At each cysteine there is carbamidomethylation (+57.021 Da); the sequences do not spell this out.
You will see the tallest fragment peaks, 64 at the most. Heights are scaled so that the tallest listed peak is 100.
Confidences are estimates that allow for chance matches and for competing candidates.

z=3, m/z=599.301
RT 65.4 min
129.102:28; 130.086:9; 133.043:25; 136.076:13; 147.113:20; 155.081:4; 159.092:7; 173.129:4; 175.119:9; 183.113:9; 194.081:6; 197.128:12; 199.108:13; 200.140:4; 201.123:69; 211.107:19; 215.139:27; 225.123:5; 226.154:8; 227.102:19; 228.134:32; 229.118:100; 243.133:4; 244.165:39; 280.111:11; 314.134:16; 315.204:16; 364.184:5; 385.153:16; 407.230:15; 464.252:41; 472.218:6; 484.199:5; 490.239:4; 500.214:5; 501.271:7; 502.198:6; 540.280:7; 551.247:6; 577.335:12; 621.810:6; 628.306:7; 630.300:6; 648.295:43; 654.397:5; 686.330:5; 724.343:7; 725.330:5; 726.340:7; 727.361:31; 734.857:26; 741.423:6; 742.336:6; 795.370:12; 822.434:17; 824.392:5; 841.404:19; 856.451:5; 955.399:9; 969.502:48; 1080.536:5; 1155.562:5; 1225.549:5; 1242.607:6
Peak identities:
- 147.113: y_1
- 244.165: y_2
- 315.204: y_3
- 501.271: y_5
- 727.361: y_7
- 364.184: y_7++
- 841.404: y_8
- 969.502: y_9
- 1242.607: y_11
- 621.810: y_11++
- 686.330: y_12++
- 734.857: y_13++
- 490.239: y_13+++
- 229.118: b_2
- 129.102: y_1-H2O
- 130.086: y_1-NH3
- 226.154: y_2-H2O
- 726.340: y_13-NH3++
- 211.107: b_2-H2O
- 407.230: b_4-H2O
- 201.123: a_2
- 197.128: int. VP
- 199.108: int. PE-CO
- 227.102: int. PE
- 314.134: int. PES
- 500.214: int. PESW
- 628.306: int. PESWK
- 159.092: immonium W
Best candidate: VEVPESWKNPEADAPK
Estimated confidence: 99%
Modified residues: none | Elemental formula: C80H122N20O27 | Calculated mass: 1794.8788 Da | Explained intensity: 59% | Cleavages seen: 11 of 15 | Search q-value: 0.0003 | Neutral mass: 1794.881 Da

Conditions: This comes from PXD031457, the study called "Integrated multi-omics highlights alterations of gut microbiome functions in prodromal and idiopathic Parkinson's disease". Recorded for this sample: organism: human gut metagenome; material: feces. Digested with trypsin. The measurements were made on Q Exactive HF.